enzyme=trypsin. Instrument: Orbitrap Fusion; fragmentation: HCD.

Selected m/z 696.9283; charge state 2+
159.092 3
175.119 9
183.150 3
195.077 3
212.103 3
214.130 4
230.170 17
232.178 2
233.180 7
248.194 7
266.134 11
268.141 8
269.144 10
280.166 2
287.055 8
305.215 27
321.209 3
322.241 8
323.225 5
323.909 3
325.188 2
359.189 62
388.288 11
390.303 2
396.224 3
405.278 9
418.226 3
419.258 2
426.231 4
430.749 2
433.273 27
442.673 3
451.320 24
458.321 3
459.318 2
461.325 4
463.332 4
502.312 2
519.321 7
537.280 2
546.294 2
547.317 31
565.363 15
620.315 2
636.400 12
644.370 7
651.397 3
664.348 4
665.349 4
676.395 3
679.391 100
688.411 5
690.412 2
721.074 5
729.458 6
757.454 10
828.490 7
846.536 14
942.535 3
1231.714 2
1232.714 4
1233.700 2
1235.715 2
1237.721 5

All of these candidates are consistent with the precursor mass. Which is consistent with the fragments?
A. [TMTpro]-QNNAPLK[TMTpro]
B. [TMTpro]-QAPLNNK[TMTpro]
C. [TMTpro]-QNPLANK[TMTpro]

Candidate C. A count of matched b and y ions gives 5 for A, 5 for B and 10 for C.

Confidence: very high
Peak annotations: 305.22 = intact tag; 325.19 = int(NPL); 396.22 = int(NPLA); 405.28 = a1; 433.27 = b1; 451.32 = y1; 519.32 = a2; 547.32 = b2; 565.36 = y2; 636.40 = y3; 644.37 = b3; 688.41 = precursor-NH3 2+; 729.46 = a4; 757.45 = b4; 828.49 = b5; 846.54 = y5; 942.54 = b6